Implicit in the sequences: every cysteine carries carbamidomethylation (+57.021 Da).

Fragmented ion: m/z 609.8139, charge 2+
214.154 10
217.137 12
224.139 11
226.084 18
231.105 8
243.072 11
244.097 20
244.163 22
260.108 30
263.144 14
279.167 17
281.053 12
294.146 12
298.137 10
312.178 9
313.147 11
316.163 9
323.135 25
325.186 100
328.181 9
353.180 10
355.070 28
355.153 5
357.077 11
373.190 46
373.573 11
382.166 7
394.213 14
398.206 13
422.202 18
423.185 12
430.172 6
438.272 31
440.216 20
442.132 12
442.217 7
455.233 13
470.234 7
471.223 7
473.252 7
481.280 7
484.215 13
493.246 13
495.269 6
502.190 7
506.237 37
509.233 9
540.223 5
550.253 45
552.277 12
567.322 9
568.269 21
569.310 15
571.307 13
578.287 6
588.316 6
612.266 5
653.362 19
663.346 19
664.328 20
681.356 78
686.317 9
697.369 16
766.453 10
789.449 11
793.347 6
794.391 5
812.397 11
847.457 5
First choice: ENPVQLMQLF [near certain, 99%]
Theoretical neutral mass: 1217.6114 Da | Bonds covered: 6 of 9 | Source protein: Vacuolar protein sorting-associated protein 45 homolog (VPS45, O49048) | Position in protein: 407-416 | Precursor neutral mass: 1217.613 Da
Annotation: 226.08 [b2-H2O], 244.10 [b2], 279.17 [y2], 313.15 [a3], 323.14 [b3-H2O], 325.19 [PVQ internal], 373.19 [QLM internal], 422.20 [b4-H2O], 423.19 [b4-NH3], 438.27 [PVQL internal], 440.22 [b4], 550.25 [b5-H2O], 568.27 [b5], 569.31 [PVQLM internal], 653.36 [a6], 663.35 [b6-H2O], 664.33 [b6-NH3], 681.36 [b6], 697.37 [PVQLMQ internal], 794.39 [b7-H2O], 812.40 [b7]

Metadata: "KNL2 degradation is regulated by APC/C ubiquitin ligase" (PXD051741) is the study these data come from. Derived from Arabidopsis thaliana. Experimental condition: extract: IgG bead affinity purification, in-gel tryptic digest. Peptides were produced with trypsin as the protease. Mass spectrometer used: maXis.